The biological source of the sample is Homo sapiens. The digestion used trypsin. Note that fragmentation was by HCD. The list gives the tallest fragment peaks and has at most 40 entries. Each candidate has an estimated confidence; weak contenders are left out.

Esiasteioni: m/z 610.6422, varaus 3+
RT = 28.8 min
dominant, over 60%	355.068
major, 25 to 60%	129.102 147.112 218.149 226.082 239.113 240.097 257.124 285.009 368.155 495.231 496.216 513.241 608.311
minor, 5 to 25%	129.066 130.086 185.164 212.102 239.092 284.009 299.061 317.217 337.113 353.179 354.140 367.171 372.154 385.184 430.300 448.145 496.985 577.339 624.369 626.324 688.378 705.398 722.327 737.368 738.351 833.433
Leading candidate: QQQQIENQQQM(+15.99)LVAK
ID confidence: high
Elemental formula: C75H128N24O27S; Theoretical neutral mass: 1828.9101 Da; Matched intensity: 63%; Cleavages seen: 10 of 14; From protein: Apoptosis-stimulating of p53 protein 1 (PPP1R13B, Q96KQ4); Taxon: Homo sapiens; Order taken from the database: E6-Q9
Assigned peaks: 147.112 y1, 218.149 y2, 317.217 y3, 430.300 y4, 577.339 y5, 705.398 y6, 257.124 b2, 385.184 b3, 513.241 b4, 626.324 b5, 129.102 y1-H2O, 130.086 y1-NH3, 239.113 b2-H2O, 240.097 b2-NH3, 367.171 b3-H2O, 368.155 b3-NH3, 495.231 b4-H2O, 496.216 b4-NH3, 608.311 b5-H2O